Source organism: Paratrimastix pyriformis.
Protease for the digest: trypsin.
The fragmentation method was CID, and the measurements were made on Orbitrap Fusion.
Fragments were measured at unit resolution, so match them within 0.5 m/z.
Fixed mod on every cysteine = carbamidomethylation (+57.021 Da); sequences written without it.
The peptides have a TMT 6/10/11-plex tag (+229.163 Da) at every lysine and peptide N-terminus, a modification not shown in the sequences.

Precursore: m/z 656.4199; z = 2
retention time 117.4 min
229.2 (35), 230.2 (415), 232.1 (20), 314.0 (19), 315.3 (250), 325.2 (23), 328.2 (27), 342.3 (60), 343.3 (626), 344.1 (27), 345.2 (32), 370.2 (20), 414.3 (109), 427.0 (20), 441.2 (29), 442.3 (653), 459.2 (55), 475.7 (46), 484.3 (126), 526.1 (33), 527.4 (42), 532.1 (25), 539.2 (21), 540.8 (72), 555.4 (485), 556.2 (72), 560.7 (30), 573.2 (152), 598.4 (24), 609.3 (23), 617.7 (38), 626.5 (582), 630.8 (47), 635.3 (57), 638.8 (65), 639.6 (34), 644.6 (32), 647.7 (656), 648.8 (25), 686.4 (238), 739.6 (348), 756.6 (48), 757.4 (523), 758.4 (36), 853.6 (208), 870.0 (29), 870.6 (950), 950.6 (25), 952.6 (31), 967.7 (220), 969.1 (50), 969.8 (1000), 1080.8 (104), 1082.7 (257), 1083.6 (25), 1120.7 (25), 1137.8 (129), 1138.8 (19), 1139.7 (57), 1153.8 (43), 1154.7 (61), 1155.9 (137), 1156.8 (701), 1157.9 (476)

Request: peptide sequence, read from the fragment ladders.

Precursor record: m/z 656.4199 | charge 2+ | neutral mass 1310.825 Da.

y series, C-terminal end first, starting from the mass of water plus a proton (19.018):
y2 232.1: +213.1 = a gap that may be G + R, or N + V (this step gives no order)
y3 345.2: +113.1 = L/I
y4 459.2: +114.0 = N
y5 573.2: +114.0 = N
y6 686.4: +113.2 = L/I
y7 757.4: +71.0 = A
y8 870.6: +113.2 = L/I
y9 969.8: +99.2 = V
From: last y ion; to: whole peptide (MH+); difference: 342.0 = L/I with the terminal +229.16

b-ion series, N-terminus onward, starting at 1.007 (a proton):
b1 343.3: +342.3 = L/I with the terminal +229.16
b2 442.3: +99.0 = V
b3 555.4: +113.1 = L/I
b4 626.5: +71.1 = A
b5 739.6: +113.1 = L/I
b6 853.6: +114.0 = N
b7 967.7: +114.1 = N
b8 1080.8: +113.1 = L/I
b9 1137.8: +57.0 = G
What is left from the last b ion to MH+ less water: 156.0 = R

The matching peptide is LVLALNNLGR; 1310.824 Da is its calculated mass. These steps cannot tell L from I.

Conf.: 0.99
Ions assigned: 232.1 is y2 | 315.3 is a1 | 328.2 is y3-17 | 343.3 is b1 | 345.2 is y3 | 414.3 is a2 | 441.2 is y4-18 | 442.3 is b2 | 459.2 is y4 | 527.4 is a3 | 555.4 is b3 | 573.2 is y5 | 598.4 is a4 | 626.5 is b4 | 647.7 is precursor-18^2 | 686.4 is y6 | 739.6 is b5 | 757.4 is y7 | 758.4 is y7 M+1 | 853.6 is b6 | 870.6 is y8 | 950.6 is b7-17 | 952.6 is y9-17 | 967.7 is b7 | 969.8 is y9 | 1080.8 is b8 | 1120.7 is b9-17 | 1137.8 is b9 | 1138.8 is b9 M+1